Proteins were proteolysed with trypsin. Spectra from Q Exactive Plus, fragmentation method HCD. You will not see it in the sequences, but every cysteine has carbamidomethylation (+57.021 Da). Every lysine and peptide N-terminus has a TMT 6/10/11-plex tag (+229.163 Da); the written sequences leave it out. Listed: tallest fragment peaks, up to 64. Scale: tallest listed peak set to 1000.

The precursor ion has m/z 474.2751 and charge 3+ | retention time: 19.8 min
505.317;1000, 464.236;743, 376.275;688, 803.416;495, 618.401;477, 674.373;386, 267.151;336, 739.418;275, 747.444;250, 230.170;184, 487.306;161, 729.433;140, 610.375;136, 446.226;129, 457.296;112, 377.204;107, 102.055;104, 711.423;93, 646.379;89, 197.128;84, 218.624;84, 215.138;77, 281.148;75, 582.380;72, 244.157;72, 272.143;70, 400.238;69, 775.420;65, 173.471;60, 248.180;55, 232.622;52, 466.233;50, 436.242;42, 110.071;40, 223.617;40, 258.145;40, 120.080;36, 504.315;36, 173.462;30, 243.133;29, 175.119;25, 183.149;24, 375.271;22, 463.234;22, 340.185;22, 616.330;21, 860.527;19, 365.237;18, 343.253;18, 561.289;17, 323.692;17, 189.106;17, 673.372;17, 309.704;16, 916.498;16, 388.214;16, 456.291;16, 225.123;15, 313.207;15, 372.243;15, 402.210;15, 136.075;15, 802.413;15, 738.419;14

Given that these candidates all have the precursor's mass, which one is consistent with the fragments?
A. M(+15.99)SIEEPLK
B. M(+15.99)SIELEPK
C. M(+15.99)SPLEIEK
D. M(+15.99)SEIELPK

C, which is M(+15.99)SPLEIEK. Matching the b and y ions to the spectrum gives 3 for A, 3 for B, 12 for C and 3 for D.

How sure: 99%
Marked peaks: 505.317 y2; 464.236 b2; 376.275 y1; 803.416 b5; 618.401 y3; 674.373 b4; 739.418 b5-CH4SO; 747.444 y4; 230.170 cleaved tag; 487.306 y2-H2O; 729.433 y4-H2O; 610.375 b4-CH4SO; 446.226 b2-H2O; 377.204 b1; 102.055 immonium E; 646.379 a4; 215.138 internal LE-CO; 244.157 y2-H2O++; 400.238 b2-CH4SO; 775.420 a5; 436.242 a2; 243.133 internal LE; 340.185 internal PLE; 860.527 y5; 561.289 b3; 309.704 y3++; 916.498 b6; 225.123 internal LE-H2O